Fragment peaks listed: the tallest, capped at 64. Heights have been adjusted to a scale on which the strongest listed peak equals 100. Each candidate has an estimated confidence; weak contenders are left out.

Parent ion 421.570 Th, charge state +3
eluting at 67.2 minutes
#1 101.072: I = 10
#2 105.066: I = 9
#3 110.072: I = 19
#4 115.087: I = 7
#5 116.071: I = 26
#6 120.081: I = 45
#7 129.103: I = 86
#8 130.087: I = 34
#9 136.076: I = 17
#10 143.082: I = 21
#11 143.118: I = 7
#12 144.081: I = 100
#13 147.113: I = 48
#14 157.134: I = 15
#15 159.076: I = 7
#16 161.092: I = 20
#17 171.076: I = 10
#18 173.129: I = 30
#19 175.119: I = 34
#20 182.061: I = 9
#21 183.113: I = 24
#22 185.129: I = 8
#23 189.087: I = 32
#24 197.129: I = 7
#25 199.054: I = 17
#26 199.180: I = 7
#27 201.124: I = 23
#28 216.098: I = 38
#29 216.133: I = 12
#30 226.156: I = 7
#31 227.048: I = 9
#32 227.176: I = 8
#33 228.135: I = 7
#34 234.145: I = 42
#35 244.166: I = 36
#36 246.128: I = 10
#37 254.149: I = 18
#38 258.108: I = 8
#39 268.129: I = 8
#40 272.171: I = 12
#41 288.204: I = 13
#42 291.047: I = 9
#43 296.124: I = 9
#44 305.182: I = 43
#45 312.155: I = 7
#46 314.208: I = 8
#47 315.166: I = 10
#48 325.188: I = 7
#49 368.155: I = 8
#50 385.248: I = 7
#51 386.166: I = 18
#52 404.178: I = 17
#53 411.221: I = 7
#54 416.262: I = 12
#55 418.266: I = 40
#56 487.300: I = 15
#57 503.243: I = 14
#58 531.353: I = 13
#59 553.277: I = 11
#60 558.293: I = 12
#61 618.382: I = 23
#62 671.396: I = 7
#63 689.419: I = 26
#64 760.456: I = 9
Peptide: STSQVAASLLASK (99%)
Calculated monoisotopic mass: 1261.6878 Da
Share of listed intensity explained: 45%
Protein match: CDKN2A-interacting protein (CDKN2AIP, Q9NXV6)
Residues: 362-374
Precursor neutral mass: 1261.688 Da
Fragment matches:
#1 101.072: I = 10 imm(Q)
#2 105.066: I = 9 ?
#3 110.072: I = 19 ?
#4 115.087: I = 7 ?
#5 116.071: I = 26 ?
#6 120.081: I = 45 ?
#7 129.103: I = 86 y(1)-H2O
#8 130.087: I = 34 y(1)-NH3
#9 136.076: I = 17 ?
#10 143.082: I = 21 ?
#11 143.118: I = 7 ?
#12 144.081: I = 100 ?
#13 147.113: I = 48 y(1)
#14 157.134: I = 15 ?
#15 159.076: I = 7 ?
#16 161.092: I = 20 a(2)
#17 171.076: I = 10 b(2)-H2O
#18 173.129: I = 30 ?
#19 175.119: I = 34 ?
#20 182.061: I = 9 ?
#21 183.113: I = 24 ?
#22 185.129: I = 8 ?
#23 189.087: I = 32 b(2)
#24 197.129: I = 7 ?
#25 199.054: I = 17 ?
#26 199.180: I = 7 ?
#27 201.124: I = 23 y(4)-NH3(2+)
#28 216.098: I = 38 ?
#29 216.133: I = 12 y(2)-H2O
#30 226.156: I = 7 ?
#31 227.048: I = 9 ?
#32 227.176: I = 8 ?
#33 228.135: I = 7 ?
#34 234.145: I = 42 y(2)
#35 244.166: I = 36 ?
#36 246.128: I = 10 ?
#37 254.149: I = 18 ?
#38 258.108: I = 8 b(3)-H2O
#39 268.129: I = 8 ?
#40 272.171: I = 12 ?
#41 288.204: I = 13 ?
#42 291.047: I = 9 ?
#43 296.124: I = 9 ?
#44 305.182: I = 43 y(3)
#45 312.155: I = 7 ?
#46 314.208: I = 8 internal SLL
#47 315.166: I = 10 internal SQV
#48 325.188: I = 7 ?
#49 368.155: I = 8 ?
#50 385.248: I = 7 internal ASLL
#51 386.166: I = 18 b(4)-H2O
#52 404.178: I = 17 b(4)
#53 411.221: I = 7 ?
#54 416.262: I = 12 ?
#55 418.266: I = 40 y(4)
#56 487.300: I = 15 ?
#57 503.243: I = 14 b(5)
#58 531.353: I = 13 y(5)
#59 553.277: I = 11 ?
#60 558.293: I = 12 ?
#61 618.382: I = 23 y(6)
#62 671.396: I = 7 ?
#63 689.419: I = 26 y(7)
#64 760.456: I = 9 y(8)

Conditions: The sample under study is from Homo sapiens. Conditions of this sample: material: peripheral blood mononuclear cells; treatment: untreated control; extract: nuclear proteins; method: Q Exactive LC-MS/MS. Protease for the digest: trypsin. Fragmented by HCD.